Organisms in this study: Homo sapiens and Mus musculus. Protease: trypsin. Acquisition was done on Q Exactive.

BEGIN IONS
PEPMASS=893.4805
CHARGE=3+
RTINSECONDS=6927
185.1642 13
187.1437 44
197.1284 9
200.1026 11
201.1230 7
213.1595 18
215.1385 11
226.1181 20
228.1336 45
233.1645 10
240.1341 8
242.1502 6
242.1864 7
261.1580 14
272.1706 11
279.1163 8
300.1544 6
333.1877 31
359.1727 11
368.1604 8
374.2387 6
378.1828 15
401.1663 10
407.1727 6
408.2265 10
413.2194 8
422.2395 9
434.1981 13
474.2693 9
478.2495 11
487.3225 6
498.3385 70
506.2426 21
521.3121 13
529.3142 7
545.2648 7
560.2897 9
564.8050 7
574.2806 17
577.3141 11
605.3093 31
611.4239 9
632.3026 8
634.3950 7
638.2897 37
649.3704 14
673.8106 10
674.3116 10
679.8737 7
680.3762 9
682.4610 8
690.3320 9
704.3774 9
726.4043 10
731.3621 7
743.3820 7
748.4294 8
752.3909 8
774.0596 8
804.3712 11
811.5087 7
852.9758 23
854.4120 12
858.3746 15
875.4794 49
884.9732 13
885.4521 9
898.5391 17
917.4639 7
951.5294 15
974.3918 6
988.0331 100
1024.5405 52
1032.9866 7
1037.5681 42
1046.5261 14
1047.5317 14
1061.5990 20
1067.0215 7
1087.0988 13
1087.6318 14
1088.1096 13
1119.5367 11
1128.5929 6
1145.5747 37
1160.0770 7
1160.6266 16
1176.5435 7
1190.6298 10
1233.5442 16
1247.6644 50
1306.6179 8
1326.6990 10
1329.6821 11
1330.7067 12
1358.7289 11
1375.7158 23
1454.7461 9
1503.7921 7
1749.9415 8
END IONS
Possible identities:
- GAVMFVVPQPVVQSSKPPVVSPN[Deamidated]GTR | high, 98%
Chemical formula: C120H196N32O35S
Theoretical neutral mass: 2677.4262 Da
Error: -2.4 ppm
Cleavages seen: 13 of 25
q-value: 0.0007
From protein: Krueppel-like factor 10 (KLF10, Q13118)
Position in protein: 315-340
Identified fragments: 228.13 (b3), 333.19 (y3), 359.17 (b4), 378.18 (int. VMF), 422.24 (int. VPQP), 478.25 (a5), 506.24 (b5), 545.26 (y5), 577.31 (a6), 605.31 (b6), 632.30 (y6), 704.38 (b7), 731.36 (y7), 875.48 (y17^2+), 988.03 (y19^2+), 1024.54 (y10), 1037.57 (y20^2+), 1087.10 (y21^2+), 1160.63 (y22^2+), 1326.70 (y13), 1454.75 (y14), 1749.94 (y17)